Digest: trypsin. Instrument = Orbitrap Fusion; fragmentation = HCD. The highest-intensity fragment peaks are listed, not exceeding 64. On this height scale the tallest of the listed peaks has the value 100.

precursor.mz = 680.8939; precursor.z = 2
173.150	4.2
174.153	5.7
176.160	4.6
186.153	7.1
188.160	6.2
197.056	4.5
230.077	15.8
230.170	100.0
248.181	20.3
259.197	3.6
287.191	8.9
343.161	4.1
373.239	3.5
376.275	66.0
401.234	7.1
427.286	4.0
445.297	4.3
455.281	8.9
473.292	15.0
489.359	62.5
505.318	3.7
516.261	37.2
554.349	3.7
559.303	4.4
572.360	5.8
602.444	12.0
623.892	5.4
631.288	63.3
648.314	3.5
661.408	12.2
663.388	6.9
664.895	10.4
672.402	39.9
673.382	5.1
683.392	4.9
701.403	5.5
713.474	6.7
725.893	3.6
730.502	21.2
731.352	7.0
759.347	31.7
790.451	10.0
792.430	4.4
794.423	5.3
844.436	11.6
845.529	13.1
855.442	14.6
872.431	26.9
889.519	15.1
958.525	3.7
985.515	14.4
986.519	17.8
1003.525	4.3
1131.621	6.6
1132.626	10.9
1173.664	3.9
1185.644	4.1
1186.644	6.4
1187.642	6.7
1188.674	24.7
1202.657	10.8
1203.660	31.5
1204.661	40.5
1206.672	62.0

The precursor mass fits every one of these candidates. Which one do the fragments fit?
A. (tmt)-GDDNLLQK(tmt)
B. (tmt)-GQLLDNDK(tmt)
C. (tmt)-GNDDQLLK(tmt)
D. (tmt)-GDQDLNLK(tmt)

C = (tmt)-GNDDQLLK(tmt).

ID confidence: high, 99%
Peak assignments: 376.28 -> y1 | 489.36 -> y2 | 602.44 -> y3 | 730.50 -> y4 | 845.53 -> y5 | 287.19 -> b1 | 401.23 -> b2 | 516.26 -> b3 | 631.29 -> b4 | 759.35 -> b5 | 872.43 -> b6 | 985.52 -> b7 | 713.47 -> y4-NH3 | 259.20 -> a1 | 373.24 -> a2 | 731.35 -> a5 | 844.44 -> a6 | 230.17 -> whole tag | 986.52 -> b7 isotope